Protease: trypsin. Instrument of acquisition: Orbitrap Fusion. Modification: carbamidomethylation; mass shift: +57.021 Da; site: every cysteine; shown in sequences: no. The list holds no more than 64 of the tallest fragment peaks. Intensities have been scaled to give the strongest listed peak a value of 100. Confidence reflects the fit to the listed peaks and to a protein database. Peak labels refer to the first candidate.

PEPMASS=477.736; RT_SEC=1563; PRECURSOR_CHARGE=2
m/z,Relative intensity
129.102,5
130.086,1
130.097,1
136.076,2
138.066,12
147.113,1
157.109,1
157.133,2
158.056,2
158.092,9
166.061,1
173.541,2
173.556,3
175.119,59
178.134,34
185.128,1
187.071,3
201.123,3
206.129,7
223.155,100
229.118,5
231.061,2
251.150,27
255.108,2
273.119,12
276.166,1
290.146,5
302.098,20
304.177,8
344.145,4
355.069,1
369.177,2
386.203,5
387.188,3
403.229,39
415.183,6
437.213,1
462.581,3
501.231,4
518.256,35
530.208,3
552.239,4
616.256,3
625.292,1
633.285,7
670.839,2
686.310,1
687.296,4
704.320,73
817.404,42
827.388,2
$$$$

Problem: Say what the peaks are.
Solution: 157.109 [y1-H2O], 157.133 [int IA-CO], 158.092 [y1-NH3], 175.119 [y1], 185.128 [int IA], 187.071 [int AD], 201.123 [int DL-CO], 223.155 [a2], 229.118 [int DL], 231.061 [int DD], 251.150 [b2], 273.119 [y2-NH3], 290.146 [y2], 302.098 [int ADD], 304.177 [b3-H2O], 344.145 [int DDL], 386.203 [y3-NH3], 403.229 [y3], 415.183 [int IADD], 437.213 [b4], 501.231 [y4-NH3], 518.256 [y4], 552.239 [b5], 616.256 [y5-NH3], 633.285 [y5], 686.310 [y6-H2O], 687.296 [y6-NH3], 704.320 [y6], 817.404 [y7]

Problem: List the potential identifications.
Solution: HIADDLDR (firm, 99%)

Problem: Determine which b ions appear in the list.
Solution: b2, b4 and b5.

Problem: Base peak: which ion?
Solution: The peak at m/z 223.155 is a2: the first 2 residues (HI), charge 1+, minus CO.

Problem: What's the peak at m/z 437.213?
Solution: What appears at m/z 437.213 is b4, namely the first 4 residues (HIAD), charge 1+.

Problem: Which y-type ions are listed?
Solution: y1, y2, y3, y4, y5, y6 and y7.